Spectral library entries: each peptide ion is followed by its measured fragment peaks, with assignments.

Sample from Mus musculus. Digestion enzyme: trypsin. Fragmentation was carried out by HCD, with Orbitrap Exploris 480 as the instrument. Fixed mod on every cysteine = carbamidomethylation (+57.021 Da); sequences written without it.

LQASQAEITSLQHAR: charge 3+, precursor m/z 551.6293
110.071 | 262 (imm(H)); 120.081 | 359; 129.102 | 188; 130.086 | 67; 131.118 | 508
136.075 | 240; 143.118 | 83; 147.112 | 156; 155.081 | 70; 171.076 | 57
171.112 | 55; 172.107 | 64 (int. QA-CO); 173.092 | 56 (int. AE-CO); 173.128 | 58; 175.119 | 317 (y1)
183.076 | 56 (int. AE-H2O); 187.144 | 56 (int. IT-CO); 197.128 | 69 (int. IT-H2O); 198.087 | 71 (int. SQ-H2O); 200.102 | 86 (int. QA)
201.087 | 88 (int. AE); 208.096 | 127; 215.138 | 125 (int. IT); 216.097 | 224 (int. SQ); 225.123 | 186 (b2-NH3)
231.112 | 56; 242.149 | 439 (b2); 246.155 | 107 (y2); 254.113 | 84; 269.123 | 114 (int. QAS-H2O)
272.123 | 198; 287.134 | 218 (int. QAS); 312.178 | 74; 313.186 | 84 (b3); 329.143 | 55 (int. QAE)
347.165 | 75; 350.684 | 94; 358.171 | 105 (int. ASQA); 383.215 | 209 (y3); 398.164 | 91
406.722 | 75 (y7^2); 416.176 | 66 (int. SQAE); 463.267 | 56 (y8^2); 469.203 | 108; 487.212 | 82
499.288 | 74; 511.272 | 307 (y4); 512.285 | 56; 519.211 | 114; 563.307 | 80 (y10^2)
618.330 | 61 (y11-H2O^2); 618.822 | 60 (y11-NH3^2); 624.356 | 183 (y5); 632.337 | 55; 634.237 | 112
700.362 | 752; 711.389 | 496 (y6); 795.412 | 84 (y7-NH3); 801.315 | 58; 812.436 | 1000 (y7)
914.493 | 70; 925.520 | 481 (y8); 1054.562 | 380 (y9); 1125.600 | 346 (y10)
Confidence in the match: 0.99

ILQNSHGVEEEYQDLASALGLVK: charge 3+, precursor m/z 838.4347
120.081 | 176; 129.102 | 941 (y1-H2O); 130.086 | 178 (y1-NH3); 136.076 | 1000 (imm(Y)); 147.113 | 329 (y1)
185.165 | 195; 199.180 | 452 (a2); 201.123 | 102; 213.159 | 113; 215.139 | 122
216.098 | 176 (int. QD-CO); 227.175 | 228 (b2); 243.133 | 142; 244.092 | 161 (int. QD); 246.181 | 162 (y2)
260.197 | 148; 292.129 | 154 (int. YQ); 407.156 | 193 (int. YQD); 416.287 | 293 (y4); 526.260 | 97
529.371 | 191 (y5); 554.276 | 101 (b10^2); 576.297 | 123; 600.409 | 188 (y6); 618.796 | 120 (b11^2)
676.238 | 93; 687.440 | 596 (y7); 723.327 | 138; 750.390 | 102 (b7); 758.477 | 783 (y8)
788.378 | 132; 805.897 | 91; 814.399 | 223; 814.902 | 371; 821.873 | 91 (b14^2)
849.458 | 249 (b8); 852.376 | 192; 870.950 | 110; 871.422 | 90; 871.564 | 205 (y9)
871.936 | 128; 901.463 | 134; 905.958 | 108; 914.962 | 93; 965.463 | 193
978.497 | 281 (b9); 978.987 | 110; 986.588 | 612 (y10); 1010.419 | 114; 1014.012 | 96 (y19-H2O^2)
1014.507 | 257 (y19-NH3^2); 1030.506 | 137; 1094.505 | 191; 1096.491 | 90; 1097.631 | 142
1107.542 | 289 (b10); 1114.649 | 212 (y11); 1123.500 | 98; 1143.583 | 107; 1207.592 | 133
1208.593 | 213 (a11); 1236.586 | 637 (b11); 1288.537 | 95; 1399.643 | 218 (b12)
Confidence in the match: 0.99

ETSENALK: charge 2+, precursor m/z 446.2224
110.071 | 220; 112.087 | 115; 116.070 | 101; 129.066 | 212; 129.102 | 895 (y1-H2O)
130.086 | 591 (y1-NH3); 131.081 | 148; 140.071 | 774; 141.102 | 168; 143.118 | 121
147.113 | 1000 (y1); 158.094 | 289; 159.076 | 148; 167.081 | 270; 169.097 | 117
171.112 | 127; 173.128 | 178; 175.119 | 763; 185.092 | 677; 186.087 | 123
189.087 | 183; 195.076 | 275; 199.072 | 138; 199.107 | 326; 203.102 | 185 (a2)
212.102 | 187; 213.085 | 283 (b2-H2O); 217.082 | 217; 218.150 | 137; 227.102 | 253
244.071 | 106; 244.164 | 111; 258.144 | 245; 260.196 | 361 (y2); 262.151 | 144
272.070 | 217; 276.155 | 185; 331.127 | 203 (int. SEN); 331.233 | 254 (y3); 367.660 | 504
377.178 | 170; 386.087 | 117; 402.161 | 305 (int. SENA); 410.701 | 253; 428.259 | 135
429.154 | 121; 432.220 | 118; 433.223 | 135; 436.718 | 280; 508.218 | 631
556.309 | 190 (y5-H2O); 557.300 | 104; 574.319 | 298 (y5); 594.299 | 424; 614.236 | 155 (b6-H2O)
632.339 | 117; 633.339 | 254; 637.260 | 602; 643.341 | 128 (y6-H2O); 644.333 | 101
661.350 | 912 (y6); 723.341 | 455; 734.313 | 370; 762.395 | 157 (y7)
Confidence in the match: 0.99

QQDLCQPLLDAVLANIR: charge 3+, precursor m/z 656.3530
110.071 | 281; 115.087 | 86; 120.081 | 1000; 129.066 | 91; 129.102 | 380
130.065 | 223; 130.086 | 105; 131.118 | 91; 136.076 | 518; 143.118 | 106
147.112 | 213; 155.081 | 80; 157.134 | 174; 159.092 | 170; 169.097 | 86
170.061 | 84; 173.128 | 380; 175.119 | 292 (y1); 183.149 | 268; 185.128 | 220
185.165 | 85; 186.088 | 160; 187.072 | 92; 199.181 | 150; 200.140 | 78
201.123 | 305; 211.144 | 144; 215.139 | 101; 225.124 | 91; 227.808 | 119
228.134 | 125; 229.119 | 105; 230.078 | 99; 233.164 | 81; 235.109 | 78
242.151 | 175; 244.165 | 137; 258.108 | 77; 258.145 | 98; 263.140 | 90
272.174 | 94; 299.171 | 82; 301.116 | 85; 387.165 | 82; 435.691 | 92
439.256 | 111; 473.280 | 195 (y4); 543.245 | 87; 573.641 | 97; 573.968 | 234
586.370 | 286 (y5); 614.288 | 80; 645.265 | 79 (b5); 685.438 | 110 (y6); 727.364 | 171
737.366 | 124; 739.364 | 86; 756.468 | 154 (y7); 773.319 | 242 (b6); 840.437 | 85
871.502 | 259 (y8); 880.419 | 92; 938.497 | 97; 984.587 | 221 (y9)
Confidence in the match: 0.99

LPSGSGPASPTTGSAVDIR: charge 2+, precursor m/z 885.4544
112.951 | 42; 175.119 | 106 (y1); 183.149 | 140 (a2); 185.092 | 55 (int. PS); 211.144 | 97 (b2)
224.103 | 54 (int. PSG-H2O); 242.113 | 68 (int. PSG); 256.129 | 36 (int. PAS); 288.202 | 836 (y2); 298.176 | 44 (b3)
311.135 | 47; 313.150 | 38 (int. SGPA); 329.145 | 77 (int. PSGS); 331.200 | 30; 355.199 | 45 (b4)
359.170 | 37; 368.155 | 52; 386.162 | 49; 403.230 | 64 (y3); 414.234 | 33 (a5)
424.219 | 37 (b5-H2O); 439.193 | 42; 442.230 | 59 (b5); 471.256 | 81 (a6); 481.241 | 48 (b6-H2O)
499.251 | 69 (b6); 508.771 | 31 (y10^2); 526.255 | 30; 536.246 | 46; 554.257 | 61
573.335 | 31 (y5); 623.277 | 70; 636.333 | 57 (y13^2); 639.346 | 60 (a8); 641.287 | 77
649.329 | 34 (b8-H2O); 660.368 | 30 (y6); 664.841 | 38 (y14^2); 667.339 | 62 (b8); 670.350 | 35
689.361 | 147; 717.388 | 114 (y7); 718.371 | 42; 726.377 | 40 (a9); 729.340 | 38
736.362 | 92 (b9-H2O); 754.371 | 83 (b9); 818.436 | 86 (y8); 819.906 | 52 (y18-H2O^2); 828.911 | 277 (y18^2)
867.444 | 37; 876.447 | 76 (precursor-H2O^2); 919.482 | 57 (y9); 998.522 | 37 (y10-H2O); 1016.535 | 1000 (y10)
1103.568 | 348 (y11); 1174.603 | 82 (y12); 1271.658 | 339 (y13); 1328.678 | 246 (y14); 1369.618 | 38
1415.713 | 84 (y15); 1472.733 | 91 (y16); 1482.705 | 48 (b17); 1559.765 | 182 (y17)
Confidence in the match: 0.99